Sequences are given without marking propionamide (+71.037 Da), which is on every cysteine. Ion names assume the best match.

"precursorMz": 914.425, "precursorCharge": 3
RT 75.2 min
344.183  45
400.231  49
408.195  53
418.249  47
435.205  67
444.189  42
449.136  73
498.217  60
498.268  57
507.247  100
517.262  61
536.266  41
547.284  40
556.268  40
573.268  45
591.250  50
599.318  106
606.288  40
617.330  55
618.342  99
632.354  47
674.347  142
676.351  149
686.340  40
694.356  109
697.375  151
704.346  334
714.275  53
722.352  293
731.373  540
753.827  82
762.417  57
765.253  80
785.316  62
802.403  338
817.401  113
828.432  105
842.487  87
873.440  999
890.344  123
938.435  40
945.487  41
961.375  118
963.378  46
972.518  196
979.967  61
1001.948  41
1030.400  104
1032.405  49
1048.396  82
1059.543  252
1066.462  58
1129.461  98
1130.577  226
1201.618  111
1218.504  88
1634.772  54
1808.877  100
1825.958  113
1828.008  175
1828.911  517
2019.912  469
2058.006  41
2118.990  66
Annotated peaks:
* 617.33 = y5+
* 674.35 = y6+
* 731.37 = y7+
* 802.40 = y8+
* 873.44 = y9+
* 972.52 = y10+
* 1059.54 = y11+
* 1130.58 = y12+
* 1201.62 = y13+
* 2019.91 = y20+
* 2118.99 = y21+
* 435.21 = b3+
* 722.35 = b6+
* 599.32 = y5-H2O+
* 1001.95 = y20-NH3++
* 704.35 = b6-H2O+
* 694.36 = a6+
* 449.14 = int(DADM(+15.99))
* 498.22 = int(PVDAD)
Suggested sequence: FICTSVPVDADM(+15.99)CAASVAAGGAEELR, 0.90
Modified residues: oxidation on M12 | Calculated mass: 2740.2506 Da | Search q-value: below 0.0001 | From protein: Neuronal pentraxin-1 (NPTX1, Q15818) | Location: 30-55 | Precursor neutral mass: 2740.253 Da

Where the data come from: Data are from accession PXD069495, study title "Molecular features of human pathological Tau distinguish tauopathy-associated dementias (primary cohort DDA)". Derived from Homo sapiens. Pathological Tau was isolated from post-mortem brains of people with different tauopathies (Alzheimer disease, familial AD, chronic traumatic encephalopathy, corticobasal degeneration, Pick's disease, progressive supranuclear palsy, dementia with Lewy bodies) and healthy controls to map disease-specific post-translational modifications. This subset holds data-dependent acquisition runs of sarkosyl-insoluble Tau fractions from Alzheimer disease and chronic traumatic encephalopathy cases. Recorded for this sample: material: cerebral cortex; clinical group: chronic traumatic encephalopathy; extract: sarkosyl-insoluble fraction. Enzyme used for proteolysis: trypsin. Instrument: timsTOF Pro.